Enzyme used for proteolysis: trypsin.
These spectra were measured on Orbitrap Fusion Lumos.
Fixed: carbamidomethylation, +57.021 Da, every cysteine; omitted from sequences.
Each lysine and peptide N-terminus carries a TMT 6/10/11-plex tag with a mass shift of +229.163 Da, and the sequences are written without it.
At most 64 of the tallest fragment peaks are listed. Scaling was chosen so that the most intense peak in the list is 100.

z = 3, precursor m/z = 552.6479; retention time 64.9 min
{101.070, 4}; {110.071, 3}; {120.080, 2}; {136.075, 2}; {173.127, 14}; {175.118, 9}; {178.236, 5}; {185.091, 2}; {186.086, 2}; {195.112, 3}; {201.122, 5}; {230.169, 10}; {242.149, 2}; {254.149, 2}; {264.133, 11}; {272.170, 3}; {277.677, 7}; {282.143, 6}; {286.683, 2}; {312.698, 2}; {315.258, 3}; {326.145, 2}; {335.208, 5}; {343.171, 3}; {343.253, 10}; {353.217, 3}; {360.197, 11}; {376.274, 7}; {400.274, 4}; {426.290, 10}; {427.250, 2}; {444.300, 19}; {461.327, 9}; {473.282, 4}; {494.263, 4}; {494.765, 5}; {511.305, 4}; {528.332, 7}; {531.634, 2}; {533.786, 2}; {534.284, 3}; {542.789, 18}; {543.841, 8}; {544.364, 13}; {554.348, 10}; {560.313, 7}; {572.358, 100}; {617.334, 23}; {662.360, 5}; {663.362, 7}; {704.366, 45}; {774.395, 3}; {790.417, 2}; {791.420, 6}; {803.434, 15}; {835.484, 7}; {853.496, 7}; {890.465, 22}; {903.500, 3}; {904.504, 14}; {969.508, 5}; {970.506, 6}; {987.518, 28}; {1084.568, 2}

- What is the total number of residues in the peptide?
  Peptide length = 14 residues.

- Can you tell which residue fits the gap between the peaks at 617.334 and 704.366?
  Gap: 87.032 | Match: serine (S) | Residue mass: 87.032

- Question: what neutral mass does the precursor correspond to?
  The expression (m/z − 1.00728) × 3 evaluates to 1654.922 Da.

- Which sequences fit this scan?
  LTQPPSVSGSLGQR
Match confidence: almost certain, 99%

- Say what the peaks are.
  - 175.118: y1
- 360.197: y3
- 473.282: y4
- 560.313: y5
- 617.334: y6
- 704.366: y7
- 803.434: y8
- 890.465: y9
- 987.518: y10
- 494.263: y10²⁺
- 1084.568: y11
- 542.789: y11²⁺
- 343.253: b1
- 444.300: b2
- 572.358: b3
- 853.496: b6
- 343.171: y3-NH3
- 969.508: y10-H2O
- 533.786: y11-H2O²⁺
- 426.290: b2-H2O
- 554.348: b3-H2O
- 835.484: b6-H2O
- 315.258: a1
- 544.364: a3
- 173.127: internal SL-CO
- 185.091: internal PS
- 186.086: internal GQ
- 195.112: internal PP
- 201.122: internal SL
- 264.133: internal PPS-H2O
- 282.143: internal PPS
- 101.070: immonium Q
- 230.169: whole tag
- 494.765: y10²⁺ isotope
- 970.506: y10-H2O isotope

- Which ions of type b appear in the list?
  b1, b2, b3 and b6.

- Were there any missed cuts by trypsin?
  The peptide contains none.

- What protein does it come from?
  Ig-like domain-containing protein (A0ABI7ZXK8), residues 68 to 81; the same sequence is also encoded elsewhere (other genes: 10).